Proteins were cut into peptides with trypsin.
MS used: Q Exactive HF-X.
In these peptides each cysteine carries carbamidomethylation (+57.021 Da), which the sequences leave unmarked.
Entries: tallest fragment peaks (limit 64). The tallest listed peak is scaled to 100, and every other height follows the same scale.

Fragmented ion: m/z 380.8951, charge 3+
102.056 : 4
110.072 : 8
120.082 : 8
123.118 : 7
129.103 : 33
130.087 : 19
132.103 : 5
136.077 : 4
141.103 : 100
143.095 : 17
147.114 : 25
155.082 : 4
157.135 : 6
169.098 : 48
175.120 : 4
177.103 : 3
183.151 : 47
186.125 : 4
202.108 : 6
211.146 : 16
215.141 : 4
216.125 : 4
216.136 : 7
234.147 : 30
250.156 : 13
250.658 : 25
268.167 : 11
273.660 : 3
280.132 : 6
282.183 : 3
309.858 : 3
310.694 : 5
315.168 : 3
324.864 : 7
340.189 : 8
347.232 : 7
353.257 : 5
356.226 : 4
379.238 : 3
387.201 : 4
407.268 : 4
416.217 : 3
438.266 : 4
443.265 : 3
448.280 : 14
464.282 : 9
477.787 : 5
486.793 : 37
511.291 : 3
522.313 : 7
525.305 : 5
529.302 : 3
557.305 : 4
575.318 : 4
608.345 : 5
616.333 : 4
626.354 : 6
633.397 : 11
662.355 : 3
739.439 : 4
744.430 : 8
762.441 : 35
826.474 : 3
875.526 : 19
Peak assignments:
y1-H2O	129.10
y1-NH3	130.09
a2	141.10
y1	147.11
b2	169.10
int PL-CO	183.15
int PL	211.15
y2-H2O	216.14
y2	234.15
int APL	282.18
y9^3+	324.86
y3	347.23
b4	379.24
int QTVS	416.22
y8^2+	438.27
y9-H2O^2+	477.79
y9^2+	486.79
y10^2+	522.31
b6	608.35
int PLQTVS	626.35
y7-H2O	744.43
y7	762.44
y8	875.53
Match: PAPLQTVSLSK (uncertain, 40%) / PAPQLTVSLSK (outside chance, 35%) / other (outside chance, 25%)
Measured neutral mass: 1139.663 Da